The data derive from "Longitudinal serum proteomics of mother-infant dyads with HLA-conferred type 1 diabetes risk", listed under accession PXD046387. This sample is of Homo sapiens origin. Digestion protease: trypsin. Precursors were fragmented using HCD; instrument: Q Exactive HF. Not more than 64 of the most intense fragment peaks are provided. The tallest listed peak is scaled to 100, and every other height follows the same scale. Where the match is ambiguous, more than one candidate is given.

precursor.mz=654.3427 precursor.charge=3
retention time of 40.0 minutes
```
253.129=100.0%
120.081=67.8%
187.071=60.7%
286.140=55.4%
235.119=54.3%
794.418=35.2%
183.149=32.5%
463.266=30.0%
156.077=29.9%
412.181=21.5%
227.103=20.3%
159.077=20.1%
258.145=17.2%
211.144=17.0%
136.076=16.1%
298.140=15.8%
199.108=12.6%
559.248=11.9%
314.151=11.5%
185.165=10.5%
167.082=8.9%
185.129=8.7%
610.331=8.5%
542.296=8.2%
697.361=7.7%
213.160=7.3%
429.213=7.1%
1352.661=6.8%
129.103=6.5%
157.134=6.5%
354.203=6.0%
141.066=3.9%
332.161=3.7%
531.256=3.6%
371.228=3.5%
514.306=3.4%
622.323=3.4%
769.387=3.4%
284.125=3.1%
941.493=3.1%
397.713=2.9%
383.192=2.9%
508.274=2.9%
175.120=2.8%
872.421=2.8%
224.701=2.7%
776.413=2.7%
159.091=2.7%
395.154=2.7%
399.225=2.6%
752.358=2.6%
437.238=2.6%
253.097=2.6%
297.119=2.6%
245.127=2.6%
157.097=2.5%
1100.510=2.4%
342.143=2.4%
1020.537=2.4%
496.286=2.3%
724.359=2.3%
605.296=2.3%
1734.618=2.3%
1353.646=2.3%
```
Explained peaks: 156.077 (y1); 253.129 (y2); 463.266 (y4); 610.331 (y5); 697.361 (y6); 794.418 (y7); 397.713 (y7++); 941.493 (y8); 1352.661 (y12); 187.071 (b2); 286.140 (b3); 399.225 (b4); 1020.537 (b10); 235.119 (y2-H2O); 776.413 (y7-H2O); 159.077 (a2); 258.145 (a3); 371.228 (a4); 183.149 (int(LP-CO)); 185.165 (int(VL-CO)); 199.108 (int(PE-CO)); 211.144 (int(LP)); 213.160 (int(VL)); 227.103 (int(PE)); 245.127 (int(FP)); 298.140 (int(PEA)); 314.151 (int(FPS-H2O)); 332.161 (int(FPS)); 412.181 (int(PEAN)); 429.213 (int(PSFP)); 437.238 (int(PLPE)); 508.274 (int(PLPEA)); 542.296 (int(PSFPL)); 559.248 (int(PEANF)); 622.323 (int(PLPEAN)); 120.081 (imm. F)
Rank 1: GEVLPLPEANFPSFPLPH, 99%
Modifications: none | Share of listed intensity explained: 86% | Backbone bonds with an ion: 11 of 17 | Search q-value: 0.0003 | From protein: Histidine-rich glycoprotein (HRG, P04196) | Residues: 467-484 | Organism: Homo sapiens | Precursor neutral mass: 1960.006 Da | Stretches of unproven order: G1-E2, P5-L6, P7-N10, P15-L16